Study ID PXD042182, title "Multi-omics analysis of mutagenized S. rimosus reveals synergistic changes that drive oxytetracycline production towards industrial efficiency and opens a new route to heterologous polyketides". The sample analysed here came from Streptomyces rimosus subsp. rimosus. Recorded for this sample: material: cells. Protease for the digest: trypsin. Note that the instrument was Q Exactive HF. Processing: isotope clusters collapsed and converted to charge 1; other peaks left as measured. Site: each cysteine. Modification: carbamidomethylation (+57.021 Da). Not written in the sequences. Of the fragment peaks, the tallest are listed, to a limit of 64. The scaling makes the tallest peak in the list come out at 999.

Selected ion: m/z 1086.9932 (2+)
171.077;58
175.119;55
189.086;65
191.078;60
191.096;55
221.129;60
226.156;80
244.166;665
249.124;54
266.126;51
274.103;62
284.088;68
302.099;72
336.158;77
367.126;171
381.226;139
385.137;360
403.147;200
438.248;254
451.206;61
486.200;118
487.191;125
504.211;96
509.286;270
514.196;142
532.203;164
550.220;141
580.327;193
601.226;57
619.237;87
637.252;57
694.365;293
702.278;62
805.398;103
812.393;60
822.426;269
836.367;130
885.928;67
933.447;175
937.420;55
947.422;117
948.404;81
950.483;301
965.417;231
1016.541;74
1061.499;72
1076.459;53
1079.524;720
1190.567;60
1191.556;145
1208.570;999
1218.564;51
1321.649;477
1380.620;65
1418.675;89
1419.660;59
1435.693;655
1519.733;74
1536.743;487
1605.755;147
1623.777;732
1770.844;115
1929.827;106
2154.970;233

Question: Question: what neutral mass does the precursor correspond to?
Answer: The m/z less the proton mass (1.00728), all multiplied by 2, is 2171.972 Da.

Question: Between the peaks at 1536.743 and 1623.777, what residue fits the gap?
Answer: Observed 87.034, residue mass 87.032, matched to serine (S).

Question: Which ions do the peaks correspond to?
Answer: y2 = 244.166, y3 = 381.226, y4 = 438.248, y5 = 509.286, y6 = 580.327, y7 = 694.365, y8 = 822.426, y9 = 950.483, y10 = 1079.524, y11 = 1208.570, y12 = 1321.649, y13 = 1435.693, y14 = 1536.743, y15 = 1623.777, y15(2+) = 812.393, y16 = 1770.844, y16(2+) = 885.928, b3 = 302.099, b4 = 403.147, b5 = 550.220, b6 = 637.252, b9 = 965.417, b18 = 1929.827, y2-H2O = 226.156, y8-NH3 = 805.398, y11-H2O = 1190.567, y13-NH3 = 1418.675, y15-H2O = 1605.755, b3-H2O = 284.088, b4-H2O = 385.137, b5-H2O = 532.203, b6-H2O = 619.237, b9-H2O = 947.422, b9-NH3 = 948.404, b10-H2O = 1076.459, a3 = 274.103, int. ST-H2O = 171.077, int. ST = 189.086, int. TF-CO = 221.129, int. TF = 249.124, int. AGH = 266.126, int. TFS = 336.158

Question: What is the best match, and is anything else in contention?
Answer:
1) EGDTFSTNLEEQQNAAGHPK	very high

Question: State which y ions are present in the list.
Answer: y2, y3, y4, y5, y6, y7, y8, y9, y10, y11, y12, y13, y14, y15 and y16.

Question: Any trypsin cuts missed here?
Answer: The peptide contains none.

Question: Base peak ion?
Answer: m/z 1208.570 is assigned as y11, that is, the last 11 residues (EEQQNAAGHPK), charge 1+.